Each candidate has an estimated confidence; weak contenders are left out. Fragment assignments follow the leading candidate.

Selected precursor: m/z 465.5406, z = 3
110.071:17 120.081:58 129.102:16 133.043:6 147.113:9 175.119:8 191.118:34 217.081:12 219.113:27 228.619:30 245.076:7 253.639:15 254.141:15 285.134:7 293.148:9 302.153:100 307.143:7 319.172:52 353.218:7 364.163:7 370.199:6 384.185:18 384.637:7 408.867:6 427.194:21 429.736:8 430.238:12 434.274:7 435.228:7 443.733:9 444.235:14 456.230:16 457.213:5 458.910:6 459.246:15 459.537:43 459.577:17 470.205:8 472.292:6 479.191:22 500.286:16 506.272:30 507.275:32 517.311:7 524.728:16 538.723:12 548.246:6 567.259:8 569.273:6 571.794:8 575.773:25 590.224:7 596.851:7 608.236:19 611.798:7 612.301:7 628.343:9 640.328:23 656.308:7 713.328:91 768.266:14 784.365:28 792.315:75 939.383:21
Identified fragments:
175.12 → y1+ +R
319.17 → y3+ +SG
456.23 → y4+ +H
228.62 → y4++
302.15 → y5++ +F
575.77 → y9++
384.19 → y9+++
245.08 → b2+ +DE
548.25 → b4+ +FR
792.32 → b6+ +ED
939.38 → b7+ +F
538.72 → b8++ +H
293.15 → y5-H2O++
567.26 → y9-NH3++
217.08 → a2+
459.54 → p-H2O+++
285.13 → internal FH
110.07 → imm H
120.08 → imm F
Best match: DEFREDFHSGR
Conf.: 99%
Theoretical neutral mass: 1393.6011 Da | Explained intensity: 45% | Order taken from the database: D1-E2, F3-R4, E5-D6, S9-G10

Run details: The sample: run type: standard. Fragmentation was carried out by HCD. These are synthetic peptides, not a digest.